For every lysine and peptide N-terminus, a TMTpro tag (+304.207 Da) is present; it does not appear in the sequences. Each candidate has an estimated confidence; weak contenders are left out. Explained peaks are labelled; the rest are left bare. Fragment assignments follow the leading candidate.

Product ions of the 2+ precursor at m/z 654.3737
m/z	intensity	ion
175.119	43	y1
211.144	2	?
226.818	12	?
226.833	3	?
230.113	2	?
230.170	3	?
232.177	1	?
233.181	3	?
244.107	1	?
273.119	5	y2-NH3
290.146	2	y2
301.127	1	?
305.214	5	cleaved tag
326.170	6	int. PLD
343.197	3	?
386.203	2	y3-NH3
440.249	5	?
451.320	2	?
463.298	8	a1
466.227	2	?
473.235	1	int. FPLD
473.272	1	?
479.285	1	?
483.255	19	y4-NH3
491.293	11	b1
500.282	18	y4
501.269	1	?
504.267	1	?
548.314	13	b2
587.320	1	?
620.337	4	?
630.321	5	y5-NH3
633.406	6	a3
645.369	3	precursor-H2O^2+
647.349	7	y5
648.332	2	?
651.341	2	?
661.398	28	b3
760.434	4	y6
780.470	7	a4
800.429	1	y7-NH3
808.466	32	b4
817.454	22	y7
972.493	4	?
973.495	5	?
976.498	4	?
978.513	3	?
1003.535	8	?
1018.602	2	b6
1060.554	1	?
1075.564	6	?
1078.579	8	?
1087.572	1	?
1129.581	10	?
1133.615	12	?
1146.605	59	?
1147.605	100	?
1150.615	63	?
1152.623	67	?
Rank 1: WGLFPLDR
Probability correct: 99%
Not ruled out: none
Mods: only the fixed ones; Monoisotopic mass: 1306.7358 Da; Error: -2.3 ppm; Explained intensity: 38%; Bonds covered: 6 of 7; Protein: PhoD-like phosphatase metallophosphatase domain-containing protein (Bd2384, Q6MKK4); Taxon: Bdellovibrio bacteriovorus; Order taken from the database: P5-L6

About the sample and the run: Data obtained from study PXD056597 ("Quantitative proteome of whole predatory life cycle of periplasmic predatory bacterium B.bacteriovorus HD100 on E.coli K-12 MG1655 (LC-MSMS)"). Derived from Bdellovibrio bacteriovorus HD100. Conditions of this sample: strain: HD100 and K-12 MG1655; material: cell pellet; genotype: wild type; medium: Ca/HEPES buffer. Protease for the digest: trypsin. Acquired on Orbitrap Fusion Lumos.